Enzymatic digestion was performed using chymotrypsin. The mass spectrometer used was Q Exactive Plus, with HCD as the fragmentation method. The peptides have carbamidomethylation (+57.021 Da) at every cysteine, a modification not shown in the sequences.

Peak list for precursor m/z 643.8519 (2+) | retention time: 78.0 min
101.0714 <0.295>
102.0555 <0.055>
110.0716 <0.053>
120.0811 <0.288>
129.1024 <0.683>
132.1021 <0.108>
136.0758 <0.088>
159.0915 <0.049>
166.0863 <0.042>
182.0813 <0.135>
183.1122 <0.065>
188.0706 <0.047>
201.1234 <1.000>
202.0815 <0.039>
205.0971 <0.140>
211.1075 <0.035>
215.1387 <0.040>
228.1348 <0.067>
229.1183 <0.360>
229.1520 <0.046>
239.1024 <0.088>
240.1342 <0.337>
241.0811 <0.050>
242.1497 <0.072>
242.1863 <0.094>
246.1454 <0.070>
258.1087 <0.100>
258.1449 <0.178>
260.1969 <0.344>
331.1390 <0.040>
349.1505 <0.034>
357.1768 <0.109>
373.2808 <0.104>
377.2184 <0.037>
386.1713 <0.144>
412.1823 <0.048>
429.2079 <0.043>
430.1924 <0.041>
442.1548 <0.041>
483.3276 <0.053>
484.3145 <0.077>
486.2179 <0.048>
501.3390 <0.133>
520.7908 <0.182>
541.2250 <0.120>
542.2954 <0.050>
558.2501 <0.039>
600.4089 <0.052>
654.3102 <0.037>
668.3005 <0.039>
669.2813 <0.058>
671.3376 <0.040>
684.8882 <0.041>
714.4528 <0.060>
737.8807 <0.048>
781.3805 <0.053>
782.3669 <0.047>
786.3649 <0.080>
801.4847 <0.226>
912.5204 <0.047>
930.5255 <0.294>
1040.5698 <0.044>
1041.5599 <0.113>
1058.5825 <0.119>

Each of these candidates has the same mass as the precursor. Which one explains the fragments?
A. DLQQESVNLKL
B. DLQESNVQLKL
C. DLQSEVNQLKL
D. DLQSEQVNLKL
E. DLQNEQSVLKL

B, sequence DLQESNVQLKL. Ion types: b and y; matched: 7 for A, 13 for B, 10 for C, 8 for D and 7 for E.

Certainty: 99%
Fragment matches: a2 201.1234 | b2 229.1183 | y2 260.1969 | imm. Q 101.0714 | y8 930.5255 | y7 801.4847 | y9-H2O++ 520.7908 | y4 501.3390 | y9 1058.5825 | y9-NH3 1041.5599 | b3 357.1768 | y1 132.1021 | y3 373.2808 | int QE 258.1087 | y2-H2O 242.1863 | b7 786.3649 | y4-NH3 484.3145 | int LQ 242.1497 | int VQ 228.1348 | y6 714.4528 | b6-H2O 669.2813 | imm. E 102.0555 | y4-H2O 483.3276 | y5 600.4089 | b4 486.2179 | y8-H2O 912.5204 | y9-H2O 1040.5698 | int SNVQ 429.2079 | int ESNV 430.1924 | int SN 202.0815 | b2-H2O 211.1075